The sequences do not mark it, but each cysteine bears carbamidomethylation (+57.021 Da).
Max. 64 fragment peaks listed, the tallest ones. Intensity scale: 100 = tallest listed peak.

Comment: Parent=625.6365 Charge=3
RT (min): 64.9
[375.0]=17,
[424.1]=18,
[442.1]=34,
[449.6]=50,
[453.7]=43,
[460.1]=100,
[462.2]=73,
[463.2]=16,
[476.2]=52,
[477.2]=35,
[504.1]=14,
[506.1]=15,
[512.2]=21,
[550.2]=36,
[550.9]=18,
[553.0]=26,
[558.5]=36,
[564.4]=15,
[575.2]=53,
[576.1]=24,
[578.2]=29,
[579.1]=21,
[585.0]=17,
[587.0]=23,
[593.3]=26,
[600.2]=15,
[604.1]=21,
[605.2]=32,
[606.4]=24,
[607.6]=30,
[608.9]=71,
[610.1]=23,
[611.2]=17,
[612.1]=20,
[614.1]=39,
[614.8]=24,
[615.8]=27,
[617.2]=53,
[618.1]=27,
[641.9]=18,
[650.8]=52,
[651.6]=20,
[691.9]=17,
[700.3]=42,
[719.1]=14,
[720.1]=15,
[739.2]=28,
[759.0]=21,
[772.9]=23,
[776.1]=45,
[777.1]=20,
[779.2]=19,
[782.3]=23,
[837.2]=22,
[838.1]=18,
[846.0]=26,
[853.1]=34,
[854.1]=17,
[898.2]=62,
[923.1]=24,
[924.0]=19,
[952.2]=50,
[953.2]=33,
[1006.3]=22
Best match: ALQYVDYVFGNETEAR
How sure: near certain
Calculated mass: 1873.8846 Da
Assignments:
m/z 462.2: y8++
m/z 575.2: b5
m/z 476.2: y4 or b4
m/z 650.8: y11++
m/z 776.1: y7
m/z 700.3: y12++ or b12++
m/z 550.2: b9++
m/z 853.1: b7
m/z 605.2: y5
m/z 846.0: y14++
m/z 593.3: y10++
m/z 576.1: b5 iso1
m/z 923.1: y8
m/z 777.1: y7 iso1
m/z 375.0: y3
m/z 854.1: b7 iso1
m/z 719.1: y6

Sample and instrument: enzyme=trypsin. Ions fragmented via CID. Expect fragment mass errors of up to 0.5 m/z.